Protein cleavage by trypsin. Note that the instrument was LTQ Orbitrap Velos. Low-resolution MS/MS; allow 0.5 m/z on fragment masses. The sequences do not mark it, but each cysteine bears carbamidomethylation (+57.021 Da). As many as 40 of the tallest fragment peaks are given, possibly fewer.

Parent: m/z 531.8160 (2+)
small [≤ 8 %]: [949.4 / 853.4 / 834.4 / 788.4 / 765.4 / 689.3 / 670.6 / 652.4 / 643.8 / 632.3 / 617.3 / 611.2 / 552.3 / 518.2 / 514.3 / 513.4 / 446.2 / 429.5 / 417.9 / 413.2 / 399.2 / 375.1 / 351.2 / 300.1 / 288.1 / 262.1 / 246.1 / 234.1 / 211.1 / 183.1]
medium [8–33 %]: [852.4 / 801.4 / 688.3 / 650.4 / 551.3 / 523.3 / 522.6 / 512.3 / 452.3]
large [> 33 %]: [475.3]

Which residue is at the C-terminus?
That is arginine (R).

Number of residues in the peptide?
Residues: 10.

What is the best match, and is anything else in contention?
* LPSDVVTAVR(+6.02) (99%)

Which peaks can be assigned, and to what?
y3 (351.2); y4 (452.3); y5 (551.3); y6 (650.4); y8 (852.4); y9 (949.4); y9 2+ (475.3); b2 (211.1); b4 (413.2); b5 (512.3); b6 (611.2); y2-H2O (262.1); y8-H2O (834.4); a2 (183.1); prec-H2O 2+ (522.6); y5 13C (552.3); y8 13C (853.4)